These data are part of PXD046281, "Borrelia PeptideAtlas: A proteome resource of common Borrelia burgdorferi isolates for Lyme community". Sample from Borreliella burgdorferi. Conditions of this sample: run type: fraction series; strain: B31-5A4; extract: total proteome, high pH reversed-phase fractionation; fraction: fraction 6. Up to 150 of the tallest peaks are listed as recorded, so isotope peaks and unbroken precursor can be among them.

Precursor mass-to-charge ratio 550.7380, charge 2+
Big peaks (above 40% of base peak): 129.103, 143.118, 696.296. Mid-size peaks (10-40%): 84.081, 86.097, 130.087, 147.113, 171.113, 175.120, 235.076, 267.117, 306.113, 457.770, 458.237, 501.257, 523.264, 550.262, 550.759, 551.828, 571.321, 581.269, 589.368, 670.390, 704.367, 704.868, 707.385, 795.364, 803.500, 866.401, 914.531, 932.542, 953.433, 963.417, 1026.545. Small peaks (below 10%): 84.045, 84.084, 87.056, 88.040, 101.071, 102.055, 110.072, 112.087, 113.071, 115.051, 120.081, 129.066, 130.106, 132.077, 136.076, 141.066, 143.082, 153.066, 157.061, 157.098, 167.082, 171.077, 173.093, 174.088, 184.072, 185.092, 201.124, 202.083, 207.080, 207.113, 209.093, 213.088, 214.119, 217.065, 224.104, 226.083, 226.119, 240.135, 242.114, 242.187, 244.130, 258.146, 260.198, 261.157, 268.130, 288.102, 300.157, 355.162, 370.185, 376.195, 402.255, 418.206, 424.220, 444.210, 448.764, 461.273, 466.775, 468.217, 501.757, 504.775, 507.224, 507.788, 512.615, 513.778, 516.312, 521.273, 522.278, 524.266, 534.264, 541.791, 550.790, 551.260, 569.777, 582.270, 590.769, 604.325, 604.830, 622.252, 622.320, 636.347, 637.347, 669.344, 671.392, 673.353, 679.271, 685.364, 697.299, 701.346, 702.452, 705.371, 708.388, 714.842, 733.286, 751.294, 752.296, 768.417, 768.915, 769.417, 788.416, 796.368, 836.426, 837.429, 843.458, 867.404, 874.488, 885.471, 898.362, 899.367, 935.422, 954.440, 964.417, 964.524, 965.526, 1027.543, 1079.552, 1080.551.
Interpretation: M[Oxidation]SAVDYQDR
Reliability: 0.99
Molecular formula: C44H69N13O18S | Calculated monoisotopic mass: 1099.4604 Da | Precursor mass error: +0.9 ppm | Order taken from the database: Q7-D8
Fragment annotation: y1 +R at 175.120, y3 +QD at 418.206, y4 +Y at 581.269, y5 +D at 696.296, y6 +V at 795.364, y7 +A at 866.401, y8 +S at 953.433, b2 +M[Oxidation]S at 235.076, b3 +A at 306.113, y5-NH3 at 679.271, y8-H2O at 935.422, y8-H2O²⁺ at 468.217, b2-CH4SO at 171.077, b2-H2O at 217.065, b3-CH4SO at 242.114, b3-H2O at 288.102, a2 at 207.080, int. SAV-H2O at 240.135, int. SAV at 258.146, imm Q-NH3 at 84.045, imm D at 88.040, imm Q at 101.071, imm R-NH3 at 112.087, imm Y at 136.076, y4+i at 582.270, y5+i at 697.299, y6+i at 796.368, y7+i at 867.404, y8+i at 954.440